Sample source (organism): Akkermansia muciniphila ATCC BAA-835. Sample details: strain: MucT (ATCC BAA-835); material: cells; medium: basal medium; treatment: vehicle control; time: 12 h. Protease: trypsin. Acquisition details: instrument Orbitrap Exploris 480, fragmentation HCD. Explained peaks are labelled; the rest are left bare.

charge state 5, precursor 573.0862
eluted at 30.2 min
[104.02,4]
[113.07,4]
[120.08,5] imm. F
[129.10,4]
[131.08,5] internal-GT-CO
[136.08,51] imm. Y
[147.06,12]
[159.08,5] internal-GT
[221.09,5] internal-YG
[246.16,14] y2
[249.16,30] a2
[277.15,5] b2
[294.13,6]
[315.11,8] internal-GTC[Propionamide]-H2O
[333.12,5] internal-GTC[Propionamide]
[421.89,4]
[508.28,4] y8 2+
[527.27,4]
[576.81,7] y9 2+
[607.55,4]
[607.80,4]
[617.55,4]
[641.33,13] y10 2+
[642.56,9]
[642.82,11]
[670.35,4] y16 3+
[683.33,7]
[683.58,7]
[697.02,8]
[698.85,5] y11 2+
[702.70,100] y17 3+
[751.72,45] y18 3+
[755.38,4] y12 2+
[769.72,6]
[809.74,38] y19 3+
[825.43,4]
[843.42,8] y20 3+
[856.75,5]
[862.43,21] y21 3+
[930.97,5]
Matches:
1) IYGTC[Propionamide]FPNRTQLDEHLERLEEAR (75%)
Neutral mass: 2860.395 Da